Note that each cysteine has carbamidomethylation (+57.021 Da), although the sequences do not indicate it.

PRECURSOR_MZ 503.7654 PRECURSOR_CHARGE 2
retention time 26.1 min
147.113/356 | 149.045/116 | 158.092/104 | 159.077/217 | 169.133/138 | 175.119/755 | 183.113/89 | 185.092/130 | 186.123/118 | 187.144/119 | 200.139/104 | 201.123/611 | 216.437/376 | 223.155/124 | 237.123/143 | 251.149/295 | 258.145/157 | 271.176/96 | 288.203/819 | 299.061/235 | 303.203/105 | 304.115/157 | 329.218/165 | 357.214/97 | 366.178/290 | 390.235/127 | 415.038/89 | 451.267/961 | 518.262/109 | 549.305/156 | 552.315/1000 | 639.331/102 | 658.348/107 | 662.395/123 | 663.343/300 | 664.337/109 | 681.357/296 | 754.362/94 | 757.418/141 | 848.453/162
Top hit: ASGELMTVAK
Match confidence: probable, 90%
Modified residues: none | Elemental formula: C42H75N11O15S | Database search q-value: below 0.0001 | Measured neutral mass: 1005.516 Da | Order not fixed by the main ion series: A1-S2, G3-E4, M6-A9
Ion assignments: y2-NH3+ (201.123) | y1+ (147.113) | b2+ (159.077) | y8+ (848.453) | y5+ (549.305) | y6+ (662.395) | y2-H2O+ (200.139)

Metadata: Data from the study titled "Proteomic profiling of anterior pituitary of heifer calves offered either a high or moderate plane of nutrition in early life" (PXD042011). organism=Bos taurus. Frozen pituitary tissue was bead-homogenised and the protein extracted, then digested with the PreOmics iST kit. Label-free LC-MS/MS used an M-Class UPLC coupled to a Q Exactive HF-X in random order. Proteins were quantified with MaxQuant. Recorded for this sample: material: anterior pituitary; treatment: high plane of nutrition; time: 21 weeks of age. Peptides were produced with trypsin as the protease. Fragmentation technique: HCD.